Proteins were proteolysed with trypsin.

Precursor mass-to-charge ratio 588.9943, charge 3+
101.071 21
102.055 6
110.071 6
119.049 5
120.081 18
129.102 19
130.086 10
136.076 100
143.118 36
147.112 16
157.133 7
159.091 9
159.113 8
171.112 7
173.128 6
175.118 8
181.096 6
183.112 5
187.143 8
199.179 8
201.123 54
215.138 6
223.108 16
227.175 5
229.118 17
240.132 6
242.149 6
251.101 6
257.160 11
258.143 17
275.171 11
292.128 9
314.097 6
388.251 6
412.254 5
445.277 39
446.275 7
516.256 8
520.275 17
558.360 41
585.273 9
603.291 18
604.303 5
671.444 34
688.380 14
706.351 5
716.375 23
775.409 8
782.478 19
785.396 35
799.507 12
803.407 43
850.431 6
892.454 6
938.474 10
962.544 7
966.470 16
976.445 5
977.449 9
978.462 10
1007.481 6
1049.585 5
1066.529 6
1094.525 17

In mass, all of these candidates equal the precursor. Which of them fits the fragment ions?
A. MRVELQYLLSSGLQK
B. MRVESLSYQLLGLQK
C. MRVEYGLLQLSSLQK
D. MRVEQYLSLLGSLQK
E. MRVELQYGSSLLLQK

MRVESLSYQLLGLQK, candidate B. Matched ions (b and y): 5 for A, 13 for B, 4 for C, 5 for D and 4 for E.

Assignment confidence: 0.99
Ion assignments:
y1 +K: 147.112
y2 +Q: 275.171
y3 +L: 388.251
y4 +G: 445.277
y5 +L: 558.360
y6 +L: 671.444
y7 +Q: 799.507
b4: 516.256
b5 +S: 603.291
b6 +L: 716.375
b7 +S: 803.407
b8 +Y: 966.470
b9 +Q: 1094.525
y1-H2O: 129.102
y1-NH3: 130.086
y2-H2O: 257.160
y2-NH3: 258.143
y7-NH3: 782.478
b7-H2O: 785.396
a6: 688.380
a7: 775.409
a8: 938.474
a9: 1066.529
int. LG-CO: 143.118
int. LG: 171.112
int. SL-CO: 173.128
int. SL-H2O: 183.112
int. LL-CO: 199.179
int. SL: 201.123
int. SY-CO: 223.108
int. LL: 227.175
int. VE: 229.118
int. QL: 242.149
int. SY: 251.101
int. YQ: 292.128
int. QLLG: 412.254
imm Q: 101.071
imm E: 102.055
imm Y: 136.076